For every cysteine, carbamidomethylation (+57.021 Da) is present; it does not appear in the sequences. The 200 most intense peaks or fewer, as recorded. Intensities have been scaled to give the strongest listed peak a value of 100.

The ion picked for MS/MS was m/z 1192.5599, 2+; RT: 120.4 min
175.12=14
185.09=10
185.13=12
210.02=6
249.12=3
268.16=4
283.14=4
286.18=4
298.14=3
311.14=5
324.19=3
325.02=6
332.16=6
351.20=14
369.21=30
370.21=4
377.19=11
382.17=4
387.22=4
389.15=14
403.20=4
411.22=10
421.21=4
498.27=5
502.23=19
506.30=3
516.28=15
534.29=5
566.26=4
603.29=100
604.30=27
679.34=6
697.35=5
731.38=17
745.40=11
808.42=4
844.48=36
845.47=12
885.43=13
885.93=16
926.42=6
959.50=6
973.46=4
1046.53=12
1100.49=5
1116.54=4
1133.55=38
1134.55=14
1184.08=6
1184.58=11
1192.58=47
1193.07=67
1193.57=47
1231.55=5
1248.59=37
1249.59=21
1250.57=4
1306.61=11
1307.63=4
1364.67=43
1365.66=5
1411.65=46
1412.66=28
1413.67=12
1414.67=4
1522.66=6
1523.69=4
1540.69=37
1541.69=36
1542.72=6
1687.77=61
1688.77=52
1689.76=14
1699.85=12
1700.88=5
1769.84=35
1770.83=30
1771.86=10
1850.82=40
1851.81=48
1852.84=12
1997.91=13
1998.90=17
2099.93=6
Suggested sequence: AITTFYFEYDSSDLKPEAMR
Certainty: high
Molecular formula: C108H158N24O35S
Theoretical neutral mass: 2383.1042 Da
Precursor mass error: +0.4 ppm
Bonds covered: 16 of 19
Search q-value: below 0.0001
Protein: Peptidoglycan-associated lipoprotein (pal, Q9I4Z4)
Protein positions: 63-82
Organism: Pseudomonas aeruginosa
Neutral mass: 2383.105 Da
Annotation: 175.12 -> y1 | 185.13 -> b2 | 249.12 -> internal TF | 268.16 -> b3-H2O | 283.14 -> internal FY-CO | 286.18 -> b3 | 298.14 -> internal PEA | 311.14 -> internal FY | 369.21 -> b4-H2O | 377.19 -> y3 | 387.22 -> b4 | 506.30 -> a5 | 516.28 -> b5-H2O | 534.29 -> b5 | 603.29 -> y5 | 604.30 -> y5 M+1 | 679.34 -> b6-H2O | 697.35 -> b6 | 731.38 -> y6 | 844.48 -> y7 | 959.50 -> y8 | 973.46 -> b8 | 1046.53 -> y9 | 1100.49 -> y18++ | 1116.54 -> y10-NH3 | 1133.55 -> y10 | 1134.55 -> y10 M+1 | 1231.55 -> y11-NH3 | 1248.59 -> y11 | 1249.59 -> y11 M+1 | 1411.65 -> y12 | 1412.66 -> y12 M+1 | 1413.67 -> y12 M+2 | 1414.67 -> y12 M+3 | 1540.69 -> y13 | 1541.69 -> y13 M+1 | 1687.77 -> y14 | 1688.77 -> y14 M+1 | 1850.82 -> y15 | 1851.81 -> y15 M+1 | 1997.91 -> y16 | 1998.90 -> y16 M+1

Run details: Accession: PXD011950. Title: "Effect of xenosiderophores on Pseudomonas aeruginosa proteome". The specimen is from Pseudomonas aeruginosa PAO1. Proteins were proteolysed with trypsin. MS/MS acquired on Q Exactive.